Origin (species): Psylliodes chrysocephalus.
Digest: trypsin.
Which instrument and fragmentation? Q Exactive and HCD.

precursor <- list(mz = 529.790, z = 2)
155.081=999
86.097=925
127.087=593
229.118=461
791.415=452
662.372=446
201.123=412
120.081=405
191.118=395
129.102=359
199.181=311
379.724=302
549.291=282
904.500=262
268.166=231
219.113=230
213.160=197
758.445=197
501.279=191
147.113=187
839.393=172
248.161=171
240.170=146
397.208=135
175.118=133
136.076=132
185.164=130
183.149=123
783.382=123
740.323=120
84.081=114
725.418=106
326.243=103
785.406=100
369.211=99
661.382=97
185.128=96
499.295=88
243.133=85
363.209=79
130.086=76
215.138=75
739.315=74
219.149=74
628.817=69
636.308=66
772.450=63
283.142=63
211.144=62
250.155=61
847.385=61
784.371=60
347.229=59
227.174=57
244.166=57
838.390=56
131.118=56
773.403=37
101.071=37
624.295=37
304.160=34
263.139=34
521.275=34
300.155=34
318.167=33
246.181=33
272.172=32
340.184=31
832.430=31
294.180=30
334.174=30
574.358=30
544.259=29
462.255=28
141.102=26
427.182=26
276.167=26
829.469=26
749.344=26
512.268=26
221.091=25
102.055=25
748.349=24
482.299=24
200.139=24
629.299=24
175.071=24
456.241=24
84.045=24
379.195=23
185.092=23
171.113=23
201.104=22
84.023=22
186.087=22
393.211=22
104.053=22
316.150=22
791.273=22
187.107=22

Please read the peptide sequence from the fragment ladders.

For precursor m/z 529.790 and charge 2+: neutral mass 1057.565 Da.

y series, reading in from the C-terminus, initial value water plus a proton (19.018):
y1 147.113: +128.095 = K
y2 248.161: +101.048 = T
y3 347.229: +99.068 = V
y4 462.255: +115.026 = D
y5 549.291: +87.036 = S
y6 662.372: +113.081 = L/I
y7 791.415: +129.043 = E
y8 904.500: +113.085 = L/I
Going from the last y ion to the whole peptide (MH+): 154.07 = a gap (could be G + P, in either order)

b ladder, starting at 1.007 for a proton, read from the N-terminus:
b2 155.081: +154.074 = a gap (could be G + P, in either order)
b3 268.166: +113.085 = L/I
b4 397.208: +129.042 = E

Combined: {154.074}LELSDVTK. These steps give only the mass of each gap. L = Leu or Ile.

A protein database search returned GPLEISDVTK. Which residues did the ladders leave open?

- GP: calculated 154.074, observed 154.074
The peptide's calculated mass is 1057.566 Da.

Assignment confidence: secure, 99%
What each peak is:
147.113 y1
248.161 y2
347.229 y3
462.255 y4
549.291 y5
662.372 y6
791.415 y7
904.500 y8
501.279 y9^2
155.081 b2
268.166 b3
397.208 b4
129.102 y1-H2O
130.086 y1-NH3
773.403 y7-H2O
250.155 b3-H2O
379.195 b4-H2O
127.087 a2
240.170 a3
369.211 a4
521.275 precursor-NH3^2
183.149 int(PL-CO)
201.123 int(IS)
211.144 int(PL)
215.138 int(LE-CO)
243.133 int(LE)
316.150 int(ISD)
340.184 int(PLE)
84.045 immonium E-H2O
84.081 immonium K-NH3
86.097 immonium L/I
102.055 immonium E